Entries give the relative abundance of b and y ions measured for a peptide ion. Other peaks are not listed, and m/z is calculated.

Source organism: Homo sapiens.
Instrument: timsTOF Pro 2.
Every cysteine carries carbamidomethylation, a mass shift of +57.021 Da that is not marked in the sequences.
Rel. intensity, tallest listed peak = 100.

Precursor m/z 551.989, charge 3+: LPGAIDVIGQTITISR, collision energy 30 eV
375.235 42 y3
452.287 52 b5
476.283 77 y4
567.314 35 b6
589.367 34 y5
666.382 41 b7
690.414 100 y6
779.466 31 b8
836.488 46 b9
875.495 36 y8
964.546 35 b10

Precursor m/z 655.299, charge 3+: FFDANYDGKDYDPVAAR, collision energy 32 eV
295.144 37 b2
317.193 30 y3
410.171 37 b3
416.262 27 y4
513.314 100 y5
546.278 32 y10++
595.251 10 b5
603.791 36 y11++
628.341 89 y6
685.323 34 y12++
726.291 27 b12++
742.344 17 y13++
758.314 9 b6
777.863 25 y14++
791.405 25 y7
835.376 83 y15++
906.432 30 y8
908.910 37 y16++
1034.526 14 y9
1091.548 25 y10
1173.485 3 b10
1206.575 29 y11

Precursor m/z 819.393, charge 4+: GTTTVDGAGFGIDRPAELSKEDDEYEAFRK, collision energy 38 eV
361.172 79 b4
521.319 55 y4
529.251 59 y8++
575.267 46 b6
760.347 55 b9
815.391 100 y13++
823.394 56 b17++
879.913 81 y14++
923.453 83 b19++
942.468 66 y7
963.958 67 y16++
1077.521 66 b12
1301.564 13 y10
1445.702 56 b15

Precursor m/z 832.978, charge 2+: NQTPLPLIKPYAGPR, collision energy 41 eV
243.109 68 b2
344.156 62 b3
554.293 46 b5
651.346 73 b6
660.346 100 y6
764.430 5 b7
788.441 84 y7
901.525 74 y8
1111.662 32 y10
1422.847 27 y13

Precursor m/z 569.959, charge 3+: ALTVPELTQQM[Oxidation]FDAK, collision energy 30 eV
218.150 50 y2
385.245 32 b4
442.203 53 y7++
480.245 54 y4
492.726 57 y8++
549.268 22 y9++
611.340 16 b6
627.281 11 y5
662.316 100 y11++
711.850 42 y12++
724.424 30 b7
755.339 43 y6
883.398 47 y7
984.445 39 y8
1097.530 51 y9

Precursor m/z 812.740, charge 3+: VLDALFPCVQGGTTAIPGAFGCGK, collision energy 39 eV
328.187 100 b3
512.308 65 b5
659.376 33 b6
793.366 98 y8
906.450 63 y9
1078.535 32 y11

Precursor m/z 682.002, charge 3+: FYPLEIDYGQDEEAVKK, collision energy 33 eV
275.208 56 y2
311.139 98 b2
374.276 56 y3
445.313 10 y4
574.356 100 y5
641.302 64 y11++
697.844 69 y12++
703.398 48 y6
762.365 51 y13++
818.425 44 y7
818.907 62 y14++
867.433 100 y15++
946.484 27 y8
1003.505 44 y9
1166.569 52 y10
1281.596 34 y11

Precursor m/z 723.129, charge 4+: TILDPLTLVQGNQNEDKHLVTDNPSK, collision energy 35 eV
215.139 39 b2
234.145 43 y2
328.223 45 b3
331.198 41 y3
443.250 24 b4
445.241 49 y4
505.767 35 y9++
540.303 38 b5
560.267 20 y5
569.814 32 y10++
627.328 24 y11++
653.387 60 b6
661.315 60 y6
691.849 40 y12++
748.871 58 y13++
754.435 19 b7
760.384 40 y7
812.900 9 y14++
867.519 19 b8
869.921 31 y15++
873.468 45 y8
898.432 100 y16++
962.461 50 y17++
966.587 15 b9
1009.021 21 b18++
1010.527 25 y9
1011.996 48 y18++
1068.538 34 y19++
1119.062 38 y20++
1138.621 18 y10
1175.604 25 y21++
1224.130 31 y22++
1253.648 16 y11
1382.691 20 y12

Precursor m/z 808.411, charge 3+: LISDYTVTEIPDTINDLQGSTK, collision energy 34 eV
335.193 53 y3
520.273 40 y5
644.823 100 y12++
693.345 37 b6
765.886 59 y14++
792.414 58 b7
862.427 43 y8
893.461 54 b8
975.511 68 y9
1022.504 48 b9
1135.588 6 b10
1288.638 58 y12
1448.716 18 b13

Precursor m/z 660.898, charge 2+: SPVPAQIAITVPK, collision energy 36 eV
284.160 100 b3
628.403 5 y6
741.487 56 y7
764.430 23 b8
940.583 71 y9
1037.635 30 y10
1136.704 26 y11

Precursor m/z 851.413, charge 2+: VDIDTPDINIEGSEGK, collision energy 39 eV
328.187 83 b3
443.214 76 b4
477.230 48 y5
544.261 89 b5
606.273 77 y6
641.314 31 b6
719.357 50 y7
756.341 40 b7
833.400 27 y8
869.425 45 b8
946.484 55 y9
1061.511 20 y10
1096.552 44 b10
1158.564 100 y11
1259.611 30 y12
1374.638 31 y13

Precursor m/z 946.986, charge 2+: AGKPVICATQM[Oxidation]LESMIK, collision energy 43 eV
257.161 74 b3
354.214 34 b4
453.282 89 b5
478.269 80 y4
566.366 58 b6
607.312 56 y5
720.396 100 y6
726.397 51 b7
797.434 62 b8